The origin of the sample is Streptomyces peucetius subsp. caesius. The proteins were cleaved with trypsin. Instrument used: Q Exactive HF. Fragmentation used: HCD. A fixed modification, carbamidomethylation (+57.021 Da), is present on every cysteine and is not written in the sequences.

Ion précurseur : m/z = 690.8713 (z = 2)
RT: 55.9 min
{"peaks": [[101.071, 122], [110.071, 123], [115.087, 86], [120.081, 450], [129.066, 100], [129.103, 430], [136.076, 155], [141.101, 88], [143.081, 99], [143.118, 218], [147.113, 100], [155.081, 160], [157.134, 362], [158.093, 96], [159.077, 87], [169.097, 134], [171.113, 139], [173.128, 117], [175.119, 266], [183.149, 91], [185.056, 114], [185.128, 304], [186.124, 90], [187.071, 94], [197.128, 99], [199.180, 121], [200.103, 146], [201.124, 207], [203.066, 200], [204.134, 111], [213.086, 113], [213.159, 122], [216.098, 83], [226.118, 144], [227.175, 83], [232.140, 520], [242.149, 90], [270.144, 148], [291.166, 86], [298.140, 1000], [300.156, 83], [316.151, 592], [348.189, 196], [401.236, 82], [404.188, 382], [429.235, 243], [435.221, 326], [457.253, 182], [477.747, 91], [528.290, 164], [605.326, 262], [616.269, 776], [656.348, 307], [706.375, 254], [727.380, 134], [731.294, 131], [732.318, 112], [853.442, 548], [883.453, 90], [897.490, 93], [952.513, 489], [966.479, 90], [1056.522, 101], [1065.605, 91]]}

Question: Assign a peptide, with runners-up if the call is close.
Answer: DSLIVFTGLSGSGK
Estimated probability: 99%

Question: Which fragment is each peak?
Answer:
298.140 → b3-H2O
316.151 → b3
853.442 → y9
952.513 → y10
120.081 → F immonium
129.103 → y1-H2O
435.221 → y5
605.326 → y7
706.375 → y8
429.235 → b4
203.066 → b2
348.189 → y4
185.056 → b2-H2O
204.134 → y2
147.113 → y1
1065.605 → y11
186.124 → y2-H2O
291.166 → y3